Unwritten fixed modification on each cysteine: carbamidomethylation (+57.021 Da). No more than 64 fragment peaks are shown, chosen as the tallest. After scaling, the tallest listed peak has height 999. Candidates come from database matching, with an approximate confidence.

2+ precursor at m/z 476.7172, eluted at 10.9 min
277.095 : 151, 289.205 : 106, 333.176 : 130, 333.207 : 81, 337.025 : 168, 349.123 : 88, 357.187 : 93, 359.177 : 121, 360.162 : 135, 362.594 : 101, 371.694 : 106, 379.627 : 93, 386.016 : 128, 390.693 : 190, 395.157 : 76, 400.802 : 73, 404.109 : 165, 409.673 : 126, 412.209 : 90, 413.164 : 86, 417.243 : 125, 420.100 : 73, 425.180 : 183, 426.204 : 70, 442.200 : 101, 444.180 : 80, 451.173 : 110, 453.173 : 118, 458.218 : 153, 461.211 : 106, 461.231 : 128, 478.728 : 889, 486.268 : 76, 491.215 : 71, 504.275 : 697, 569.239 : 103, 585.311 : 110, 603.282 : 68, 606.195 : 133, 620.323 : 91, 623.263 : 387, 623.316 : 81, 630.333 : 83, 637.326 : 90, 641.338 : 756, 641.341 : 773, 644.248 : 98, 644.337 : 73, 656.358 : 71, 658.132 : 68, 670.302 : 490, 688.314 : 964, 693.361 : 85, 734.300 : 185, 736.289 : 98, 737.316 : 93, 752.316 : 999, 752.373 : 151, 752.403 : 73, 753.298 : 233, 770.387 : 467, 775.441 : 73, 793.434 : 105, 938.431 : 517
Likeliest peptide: SLEM[+15.9949]AEEK (0.90)
Calculated monoisotopic mass: 951.4219 Da | Species: Caulobacter vibrioides | Observed mass: 951.420 Da | Residues whose order the peaks leave open: S1-L2, M4-K8
Peaks accounted for: {"y4-H2O": 458.218, "y5": 623.263, "y6-CH4SO": 688.314, "y6-H2O": 734.300, "y6": 752.316}

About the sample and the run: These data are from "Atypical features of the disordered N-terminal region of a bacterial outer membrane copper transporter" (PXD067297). Source organism: Caulobacter vibrioides NA1000. The sample: strain: NA1000; medium: PYE. Protein digestion was performed with trypsin. The data come from timsTOF Pro.